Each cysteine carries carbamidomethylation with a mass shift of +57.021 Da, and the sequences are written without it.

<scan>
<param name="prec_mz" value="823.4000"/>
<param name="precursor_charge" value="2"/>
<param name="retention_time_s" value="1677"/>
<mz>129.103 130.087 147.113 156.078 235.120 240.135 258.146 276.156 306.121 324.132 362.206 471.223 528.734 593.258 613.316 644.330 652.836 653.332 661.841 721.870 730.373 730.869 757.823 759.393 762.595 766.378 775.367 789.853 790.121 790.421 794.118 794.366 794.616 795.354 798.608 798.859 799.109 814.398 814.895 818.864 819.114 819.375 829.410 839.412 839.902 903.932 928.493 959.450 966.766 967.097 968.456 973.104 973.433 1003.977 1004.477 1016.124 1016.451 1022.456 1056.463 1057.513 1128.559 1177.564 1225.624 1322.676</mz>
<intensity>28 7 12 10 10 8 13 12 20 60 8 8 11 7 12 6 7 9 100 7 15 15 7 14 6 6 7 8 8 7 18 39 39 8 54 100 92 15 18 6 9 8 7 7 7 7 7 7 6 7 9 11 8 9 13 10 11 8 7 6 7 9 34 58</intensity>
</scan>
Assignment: ADHPPAEVTSHAASGAK (secure)
Modifications: none; Elemental formula: C69H108N22O25; Calculated mass: 1644.7856 Da; Matched intensity: 40%; Measured neutral mass: 1644.785 Da; Order not shown by the fragments: A1-D2, A6-E7, V8-A13, S14-A16
Ions assigned:
mz,ion
147.113,y1
362.206,y4
928.493,y10
1128.559,y12
1225.624,y13
613.316,y13(2+)
1322.676,y14
661.841,y14(2+)
730.373,y15(2+)
324.132,b3
129.103,y1-H2O
130.087,y1-NH3
258.146,y3-NH3
652.836,y14-H2O(2+)
653.332,y14-NH3(2+)
306.121,b3-H2O
814.398,p-H2O(2+)
814.895,p-NH3(2+)
730.869,y15(2+) iso1

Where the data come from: Species sampled: Homo sapiens. Sample conditions: strain: HEK293T; material: cells; genotype: overexpression of Flag-tagged human RIPK1; treatment: anti-Flag pull-down of Flag-RIPK1; extract: anti-Flag immunoprecipitate, in-gel tryptic digest. Proteolysis: trypsin. MS/MS on Orbitrap Fusion, fragmentation by HCD.